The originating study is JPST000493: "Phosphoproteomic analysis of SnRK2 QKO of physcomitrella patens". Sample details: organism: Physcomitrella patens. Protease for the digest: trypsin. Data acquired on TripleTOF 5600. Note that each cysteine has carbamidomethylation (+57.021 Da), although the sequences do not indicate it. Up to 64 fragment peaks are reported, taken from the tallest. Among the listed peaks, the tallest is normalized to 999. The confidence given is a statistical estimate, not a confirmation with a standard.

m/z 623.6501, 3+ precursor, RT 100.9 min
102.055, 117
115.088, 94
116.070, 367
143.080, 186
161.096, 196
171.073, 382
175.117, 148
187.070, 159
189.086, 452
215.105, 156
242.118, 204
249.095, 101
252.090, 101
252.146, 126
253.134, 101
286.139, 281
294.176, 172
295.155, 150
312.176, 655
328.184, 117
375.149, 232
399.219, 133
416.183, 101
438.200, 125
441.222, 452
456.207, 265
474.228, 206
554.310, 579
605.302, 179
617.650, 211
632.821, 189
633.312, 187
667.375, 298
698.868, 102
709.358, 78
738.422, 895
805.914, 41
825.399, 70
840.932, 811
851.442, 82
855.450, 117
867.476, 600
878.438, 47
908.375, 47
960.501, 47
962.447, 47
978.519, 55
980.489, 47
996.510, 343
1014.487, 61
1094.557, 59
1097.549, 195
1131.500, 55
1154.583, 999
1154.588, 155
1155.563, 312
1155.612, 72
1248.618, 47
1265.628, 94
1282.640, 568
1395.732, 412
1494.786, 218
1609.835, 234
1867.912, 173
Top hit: STADVIQGTEEALLEHR
Est. probability: 99%
Molecular formula: C78H129N23O30 | Monoisotopic mass: 1867.9276 Da | Mass error: +0.5 ppm | Bond coverage: 14 of 16 | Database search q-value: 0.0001 | Residues whose order the peaks leave open: S1-T2, A12-L13
Fragment ions: y1 (175.117) | y2 (312.176) | y3 (441.222) | y4 (554.310) | y6 (738.422) | y7 (867.476) | y8 (996.510) | y9 (1097.549) | y10 (1154.583) | y11 (1282.640) | y12 (1395.732) | y13 (1494.786) | y14 (1609.835) | y15++ (840.932) | b2 (189.086) | b4 (375.149) | b5 (474.228) | b11 (1131.500) | y2-NH3 (295.155) | y8-H2O (978.519) | y11-NH3 (1265.628) | y11-H2O++ (632.821) | y11-NH3++ (633.312) | b3-H2O (242.118) | b5-H2O (456.207) | precursor-H2O+++ (617.650) | internal AD (187.070) | internal ADV (286.139) | internal DVI (328.184) | E immonium (102.055)